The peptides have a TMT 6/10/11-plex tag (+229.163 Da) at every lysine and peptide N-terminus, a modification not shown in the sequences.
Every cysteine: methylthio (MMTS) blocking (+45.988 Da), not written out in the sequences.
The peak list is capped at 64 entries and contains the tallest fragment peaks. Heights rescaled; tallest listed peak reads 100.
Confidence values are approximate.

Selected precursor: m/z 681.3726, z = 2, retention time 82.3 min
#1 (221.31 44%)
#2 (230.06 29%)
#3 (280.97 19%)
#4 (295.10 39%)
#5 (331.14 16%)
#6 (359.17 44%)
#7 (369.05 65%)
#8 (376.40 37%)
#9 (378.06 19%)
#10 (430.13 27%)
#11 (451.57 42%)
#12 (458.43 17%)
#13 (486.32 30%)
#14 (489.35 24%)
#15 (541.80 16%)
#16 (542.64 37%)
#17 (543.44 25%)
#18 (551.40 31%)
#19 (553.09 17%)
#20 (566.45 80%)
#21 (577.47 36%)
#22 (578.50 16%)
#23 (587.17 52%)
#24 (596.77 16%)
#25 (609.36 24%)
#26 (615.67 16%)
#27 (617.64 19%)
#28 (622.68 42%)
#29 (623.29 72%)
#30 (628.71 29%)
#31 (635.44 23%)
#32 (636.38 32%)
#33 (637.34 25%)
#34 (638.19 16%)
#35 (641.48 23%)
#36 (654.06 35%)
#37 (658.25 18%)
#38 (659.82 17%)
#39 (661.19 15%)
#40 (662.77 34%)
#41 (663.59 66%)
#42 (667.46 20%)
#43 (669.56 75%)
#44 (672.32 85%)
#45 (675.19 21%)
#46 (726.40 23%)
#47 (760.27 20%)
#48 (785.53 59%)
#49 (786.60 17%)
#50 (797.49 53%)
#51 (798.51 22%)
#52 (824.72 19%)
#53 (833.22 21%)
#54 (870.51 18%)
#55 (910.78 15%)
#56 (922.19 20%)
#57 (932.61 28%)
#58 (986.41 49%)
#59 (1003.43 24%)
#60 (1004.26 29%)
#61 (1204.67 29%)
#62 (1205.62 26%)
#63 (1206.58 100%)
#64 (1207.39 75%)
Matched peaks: 331.14 (a1) | 359.17 (b1) | 376.40 (y1) | 430.13 (b2) | 489.35 (y2) | 577.47 (b3) | 578.50 (b3 iso1) | 636.38 (y3) | 672.32 (prec-18(2+)) | 726.40 (b4) | 785.53 (y4) | 786.60 (y4 iso1) | 932.61 (y5) | 986.41 (b6) | 1003.43 (y6)
What it could be:
- EAFCFLK: 0.99
Molecular formula: C58[13C]8H102N10[15N]2O14S2; Monoisotopic mass: 1360.7289 Da; Precursor mass error: +1.3 ppm; Explained intensity: 24%; Cleavages seen: 6 of 6; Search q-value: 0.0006; Source protein: Schlafen family member 11 (SLFN11, Q7Z7L1); Location: 147-153; Protein's organism: Homo sapiens

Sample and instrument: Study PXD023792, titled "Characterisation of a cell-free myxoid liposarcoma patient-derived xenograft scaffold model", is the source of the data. The sample material stems from Homo sapiens. Sample conditions: material: decellularised tumour scaffold; clinical group: myxoid liposarcoma. Digested with trypsin. Instrument: Orbitrap Fusion (fragmentation by CID). Fragments were measured at unit resolution, so match them within 0.5 m/z.